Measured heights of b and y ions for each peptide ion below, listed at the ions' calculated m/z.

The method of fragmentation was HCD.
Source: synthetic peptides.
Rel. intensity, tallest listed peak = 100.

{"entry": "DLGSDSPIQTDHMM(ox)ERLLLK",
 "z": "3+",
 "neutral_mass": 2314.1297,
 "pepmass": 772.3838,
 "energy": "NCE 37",
 "ms2": [[147.113, 58.5, "y1"], [229.118, 100.0, "b2"], [260.197, 20.8, "y2"], [286.140, 39.3, "b3"], [373.172, 9.2, "b4"], [373.281, 6.8, "y3"], [593.825, 14.1, "y9^2"], [642.466, 18.1, "y5"], [701.863, 7.4, "y11^2"], [765.892, 15.8, "y12^2"], [870.960, 39.7, "y14^2"], [914.476, 32.4, "y15^2"], [971.990, 6.8, "y16^2"], [1015.506, 14.2, "y17^2"], [1044.017, 22.9, "y18^2"], [1049.585, 14.7, "y8"], [1186.644, 26.6, "y9"], [1301.670, 10.2, "y10"], [1402.718, 17.9, "y11"], [1530.777, 12.4, "y12"]]}

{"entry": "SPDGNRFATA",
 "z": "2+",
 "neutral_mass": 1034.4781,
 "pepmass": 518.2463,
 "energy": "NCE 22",
 "ms2": [[185.092, 18.5, "b2"], [191.103, 51.5, "y2"], [262.140, 4.9, "y3"], [300.119, 14.4, "b3"], [357.140, 2.6, "b4"], [387.680, 3.9, "b7^2"], [409.208, 9.5, "y4"], [423.199, 26.6, "b8^2"], [426.204, 7.4, "y8^2"], [473.723, 100.0, "b9^2"], [474.730, 63.9, "y9^2"], [565.309, 3.7, "y5"], [627.284, 7.2, "b6"], [679.352, 6.0, "y6"], [736.374, 23.8, "y7"], [774.353, 9.7, "b7"], [845.390, 61.8, "b8"], [851.401, 54.3, "y8"], [946.438, 3.3, "b9"]]}

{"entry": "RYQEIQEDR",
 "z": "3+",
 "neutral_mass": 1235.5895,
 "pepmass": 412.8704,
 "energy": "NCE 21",
 "ms2": [[175.119, 4.5, "y1"], [210.098, 0.1, "y3^2"], [224.619, 2.2, "b3^2"], [274.127, 5.7, "y4^2"], [289.140, 9.6, "b4^2"], [290.146, 8.6, "y2"], [320.172, 7.7, "b2"], [330.669, 3.7, "y5^2"], [345.682, 2.5, "b5^2"], [409.711, 0.5, "b6^2"], [419.188, 33.7, "y3"], [448.230, 19.8, "b3"], [474.233, 0.1, "b7^2"], [547.247, 96.5, "y4"], [577.273, 100.0, "b4"], [660.331, 6.0, "y5"], [690.357, 14.7, "b5"], [789.374, 1.5, "y6"], [818.416, 1.0, "b6"]]}

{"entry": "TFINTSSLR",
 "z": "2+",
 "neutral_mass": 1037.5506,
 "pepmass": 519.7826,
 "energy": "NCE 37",
 "ms2": [[175.119, 20.8, "y1"], [249.123, 52.6, "b2"], [288.203, 2.8, "y2"], [362.207, 1.6, "b3"], [375.235, 4.8, "y3"], [462.267, 16.5, "y4"], [476.250, 0.9, "b4"], [563.315, 28.6, "y5"], [677.358, 98.7, "y6"], [790.442, 100.0, "y7"], [937.510, 4.4, "y8"]]}

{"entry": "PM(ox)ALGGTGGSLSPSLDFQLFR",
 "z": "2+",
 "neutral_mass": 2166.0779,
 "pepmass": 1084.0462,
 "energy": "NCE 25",
 "ms2": [[175.119, 9.2, "y1"], [245.095, 17.2, "b2"], [316.133, 14.0, "b3"], [429.217, 38.2, "b4"], [486.238, 10.2, "b5"], [710.398, 39.1, "y5"], [825.425, 10.8, "y6"], [958.466, 15.3, "b11"], [1122.594, 100.0, "y9"], [1209.626, 60.3, "y10"], [1322.710, 16.7, "y11"], [1523.785, 33.9, "y14"], [1624.833, 14.1, "y15"], [1681.854, 10.7, "y16"], [1738.876, 41.3, "y17"]]}

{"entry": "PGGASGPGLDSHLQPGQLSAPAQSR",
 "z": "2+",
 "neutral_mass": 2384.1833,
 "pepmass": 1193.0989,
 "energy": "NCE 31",
 "ms2": [[175.119, 4.3, "y1"], [558.299, 24.5, "y5"], [716.369, 7.0, "y7"], [809.379, 9.6, "b10"], [829.453, 8.5, "y8"], [980.006, 8.7, "y19^2"], [1008.516, 10.4, "y20^2"], [1033.470, 9.2, "b12"], [1052.032, 8.3, "y21^2"], [1111.585, 100.0, "y11"], [1146.554, 18.8, "b13"], [1239.644, 21.1, "y12"], [1274.612, 39.6, "b14"], [1352.728, 17.5, "y13"], [1576.819, 19.5, "y15"]]}

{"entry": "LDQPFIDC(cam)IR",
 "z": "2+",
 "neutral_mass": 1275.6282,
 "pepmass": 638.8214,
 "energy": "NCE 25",
 "ms2": [[175.119, 3.1, "y1"], [229.118, 12.6, "b2"], [288.203, 1.3, "y2"], [357.177, 26.6, "b3"], [412.210, 3.1, "y6^2"], [448.234, 6.0, "y3"], [454.230, 1.3, "b4"], [460.737, 26.0, "y7^2"], [524.766, 7.6, "y8^2"], [563.261, 21.6, "y4"], [582.279, 0.8, "y9^2"], [601.298, 2.2, "b5"], [676.345, 10.6, "y5"], [714.382, 1.6, "b6"], [823.413, 10.4, "y6"], [829.409, 0.3, "b7"], [920.466, 100.0, "y7"], [989.440, 0.2, "b8"], [1048.524, 3.3, "y8"], [1102.524, 0.2, "b9"], [1163.551, 2.6, "y9"]]}